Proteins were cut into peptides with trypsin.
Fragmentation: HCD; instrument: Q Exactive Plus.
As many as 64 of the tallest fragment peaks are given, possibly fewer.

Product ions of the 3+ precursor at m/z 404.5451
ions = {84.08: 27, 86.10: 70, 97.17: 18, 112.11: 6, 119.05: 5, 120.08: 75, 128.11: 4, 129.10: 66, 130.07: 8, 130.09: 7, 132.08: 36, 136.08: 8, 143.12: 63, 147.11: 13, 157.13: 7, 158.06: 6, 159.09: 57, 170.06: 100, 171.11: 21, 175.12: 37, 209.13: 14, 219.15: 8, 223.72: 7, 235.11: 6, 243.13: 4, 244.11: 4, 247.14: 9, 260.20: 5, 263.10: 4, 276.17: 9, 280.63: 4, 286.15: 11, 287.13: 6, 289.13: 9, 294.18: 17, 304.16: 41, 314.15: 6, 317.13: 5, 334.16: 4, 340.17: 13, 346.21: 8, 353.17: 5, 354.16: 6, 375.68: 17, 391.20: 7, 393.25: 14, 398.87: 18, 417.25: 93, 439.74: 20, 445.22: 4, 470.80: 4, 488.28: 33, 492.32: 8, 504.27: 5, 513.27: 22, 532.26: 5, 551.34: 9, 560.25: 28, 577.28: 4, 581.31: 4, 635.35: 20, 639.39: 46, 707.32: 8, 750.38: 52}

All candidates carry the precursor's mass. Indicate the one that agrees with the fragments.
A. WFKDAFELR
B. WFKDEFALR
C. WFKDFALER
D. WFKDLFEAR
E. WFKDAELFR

WFKDFALER, option C.

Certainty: 99%
Peak identities: [(175.12, "y_1"), (304.16, "y_2"), (417.25, "y_3"), (209.13, "y_3 2+"), (488.28, "y_4"), (635.35, "y_5"), (750.38, "y_6"), (439.74, "y_7 2+"), (513.27, "y_8 2+"), (334.16, "b_2"), (577.28, "b_4"), (286.15, "y_2-H2O"), (287.13, "y_2-NH3"), (504.27, "y_8-H2O 2+"), (445.22, "b_3-NH3"), (560.25, "b_4-NH3"), (280.63, "b_4-NH3 2+"), (707.32, "b_5-NH3"), (354.16, "b_5-NH3 2+"), (398.87, "prec-NH3 3+"), (235.11, "DF-CO internal"), (243.13, "LE internal"), (263.10, "DF internal"), (276.17, "FK internal"), (391.20, "FKD internal"), (84.08, "immonium K-NH3"), (86.10, "immonium L/I"), (120.08, "immonium F"), (159.09, "immonium W")]